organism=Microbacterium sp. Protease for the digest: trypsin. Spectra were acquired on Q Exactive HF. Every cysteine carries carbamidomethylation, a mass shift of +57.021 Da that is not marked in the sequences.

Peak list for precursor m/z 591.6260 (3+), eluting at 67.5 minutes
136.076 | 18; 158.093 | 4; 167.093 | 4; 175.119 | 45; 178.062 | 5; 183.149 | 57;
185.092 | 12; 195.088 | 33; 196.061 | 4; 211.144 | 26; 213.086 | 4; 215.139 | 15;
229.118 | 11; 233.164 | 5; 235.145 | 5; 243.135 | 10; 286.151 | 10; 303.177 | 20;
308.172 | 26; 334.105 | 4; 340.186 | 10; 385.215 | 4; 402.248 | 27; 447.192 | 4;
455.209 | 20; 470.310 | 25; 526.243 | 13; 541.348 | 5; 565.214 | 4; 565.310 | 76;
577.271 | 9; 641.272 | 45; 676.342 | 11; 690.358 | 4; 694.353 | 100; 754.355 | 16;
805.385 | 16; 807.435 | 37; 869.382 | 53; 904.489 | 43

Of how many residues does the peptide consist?
The peptide has 15 residues.

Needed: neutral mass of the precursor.
1771.856 Da; that is (m/z − 1.00728) times 3.

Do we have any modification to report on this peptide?
Yes. Modification(s): oxidation on M4.

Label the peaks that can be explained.
136.076  Y immonium
158.093  y1-NH3
167.093  a2
175.119  y1
183.149  int(PL-CO)
185.092  int(DP-CO)
195.088  b2
211.144  int(PL)
213.086  int(DP)
215.139  int(LE-CO)
229.118  int(DI)
243.135  int(LE)
286.151  y2-NH3
303.177  y2
308.172  b3
334.105  int(M[Oxidation]AD)
340.186  int(PLE)
385.215  y3-NH3
402.248  y3
447.192  int(LM[Oxidation]AD)
455.209  b4
526.243  b5
565.310  y4
577.271  b6-CH4SO
641.272  b6
676.342  y5-H2O
690.358  b7-CH4SO
694.353  y5
754.355  b7
805.385  b8-CH4SO
807.435  y6
869.382  b8
904.489  y7

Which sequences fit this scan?
GHLM[Oxidation]ADIDPLEYVQR (99%)

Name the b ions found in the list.
b2, b3, b4, b5, b6, b7 and b8.

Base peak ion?
The peak at m/z 694.353 belongs to y5, i.e. the last 5 residues (EYVQR), charge 1+.

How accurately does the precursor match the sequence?
m/z (calc) = 591.6260; error = -0.1 ppm.